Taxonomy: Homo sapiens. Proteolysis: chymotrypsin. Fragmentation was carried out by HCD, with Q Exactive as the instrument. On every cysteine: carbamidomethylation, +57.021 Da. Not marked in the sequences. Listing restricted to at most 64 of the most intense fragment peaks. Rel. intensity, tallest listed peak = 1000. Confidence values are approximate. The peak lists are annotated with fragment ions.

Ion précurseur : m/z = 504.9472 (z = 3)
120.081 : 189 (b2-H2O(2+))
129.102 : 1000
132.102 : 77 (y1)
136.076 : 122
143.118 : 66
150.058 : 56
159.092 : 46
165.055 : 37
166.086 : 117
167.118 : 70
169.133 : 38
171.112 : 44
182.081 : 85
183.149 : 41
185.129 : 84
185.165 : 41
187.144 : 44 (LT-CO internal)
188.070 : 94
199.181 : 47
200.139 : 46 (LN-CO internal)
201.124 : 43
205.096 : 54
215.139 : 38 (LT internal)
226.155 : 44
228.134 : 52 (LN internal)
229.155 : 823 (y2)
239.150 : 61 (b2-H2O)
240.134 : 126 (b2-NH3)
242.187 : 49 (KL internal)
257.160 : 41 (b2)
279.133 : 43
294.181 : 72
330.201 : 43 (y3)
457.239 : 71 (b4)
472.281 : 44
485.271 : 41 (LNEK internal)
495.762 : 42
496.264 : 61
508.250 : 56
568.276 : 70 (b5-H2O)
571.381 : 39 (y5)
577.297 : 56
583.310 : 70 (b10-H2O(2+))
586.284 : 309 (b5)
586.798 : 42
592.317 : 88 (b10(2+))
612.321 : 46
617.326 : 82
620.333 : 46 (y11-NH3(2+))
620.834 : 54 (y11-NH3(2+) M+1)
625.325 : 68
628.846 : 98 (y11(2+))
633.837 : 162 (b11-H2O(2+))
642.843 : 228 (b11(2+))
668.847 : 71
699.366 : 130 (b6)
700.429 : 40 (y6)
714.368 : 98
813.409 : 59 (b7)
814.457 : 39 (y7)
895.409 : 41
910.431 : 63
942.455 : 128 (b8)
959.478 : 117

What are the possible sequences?
KQAEELNEKLTPL
Conf.: 99%
Next best: none found

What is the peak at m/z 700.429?
Ion: y6. m/z: 700.429. Corresponds to the last 6 residues (EKLTPL), charge 1+.

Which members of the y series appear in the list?
y1, y2, y3, y5, y6, y7 and y11.

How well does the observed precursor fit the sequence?
Referenced to the computed m/z of 504.9471, the error is +0.2 ppm.

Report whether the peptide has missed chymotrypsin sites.
2 missed, following L6 and L10.